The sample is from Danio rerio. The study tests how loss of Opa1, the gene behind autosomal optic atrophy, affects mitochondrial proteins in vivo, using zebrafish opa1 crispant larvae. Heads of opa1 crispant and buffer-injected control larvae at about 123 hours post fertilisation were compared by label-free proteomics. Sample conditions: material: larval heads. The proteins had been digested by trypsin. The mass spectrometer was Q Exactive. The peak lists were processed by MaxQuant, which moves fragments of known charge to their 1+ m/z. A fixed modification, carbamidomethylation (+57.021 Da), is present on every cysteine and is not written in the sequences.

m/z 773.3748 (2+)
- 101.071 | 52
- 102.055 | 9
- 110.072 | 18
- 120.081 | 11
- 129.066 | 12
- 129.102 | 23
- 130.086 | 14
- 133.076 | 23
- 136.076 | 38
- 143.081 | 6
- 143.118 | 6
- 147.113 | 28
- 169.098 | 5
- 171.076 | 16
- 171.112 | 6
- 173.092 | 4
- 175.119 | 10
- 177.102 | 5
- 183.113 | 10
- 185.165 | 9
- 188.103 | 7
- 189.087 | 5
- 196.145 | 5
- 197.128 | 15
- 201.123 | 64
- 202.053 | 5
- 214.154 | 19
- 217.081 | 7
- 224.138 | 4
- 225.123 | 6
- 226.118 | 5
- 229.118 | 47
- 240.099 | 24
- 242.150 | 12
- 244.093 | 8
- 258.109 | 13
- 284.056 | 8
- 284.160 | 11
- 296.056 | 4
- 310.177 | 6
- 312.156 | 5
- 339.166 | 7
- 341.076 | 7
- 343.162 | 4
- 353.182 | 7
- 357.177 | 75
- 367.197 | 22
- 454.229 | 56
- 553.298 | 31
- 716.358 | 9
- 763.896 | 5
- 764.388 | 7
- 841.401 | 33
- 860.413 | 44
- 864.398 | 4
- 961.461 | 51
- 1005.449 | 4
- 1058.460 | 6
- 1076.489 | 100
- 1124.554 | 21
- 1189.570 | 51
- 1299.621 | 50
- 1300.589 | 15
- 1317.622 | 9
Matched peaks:
y_1 +K: 147.113
y_2 +Y: 310.177
y_3 +G: 367.197
y_4 +S: 454.229
y_5 +V: 553.298
y_6 +Y: 716.358
y_8 +SG: 860.413
y_9 +T: 961.461
y_10 +D: 1076.489
y_11 +L: 1189.570
y_12 +Q: 1317.622
b_2 +VE: 229.118
b_3 +Q: 357.177
y_1-H2O: 129.102
y_1-NH3: 130.086
y_12-H2O: 1299.621
b_3-H2O: 339.166
a_2: 201.123
internal TS-H2O: 171.076
internal TS: 189.087
internal QL-CO: 214.154
internal DT: 217.081
internal EQ-H2O: 240.099
internal QL: 242.150
internal EQ: 258.109
imm Q: 101.071
imm E: 102.055
imm Y: 136.076
Interpretation: VEQLDTSGYVSGYK, probability 99%
Mods: none; Formula: C68H104N16O25; Monoisotopic mass: 1544.7359 Da; Matched intensity: 73%; Cleavages seen: 11 of 13; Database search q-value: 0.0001; From protein: Tubulin polymerization-promoting protein isoform X1 (tppp, A0AC58HI32); Position in protein: 237-250; Residues whose order the peaks leave open: V1-E2, S7-G8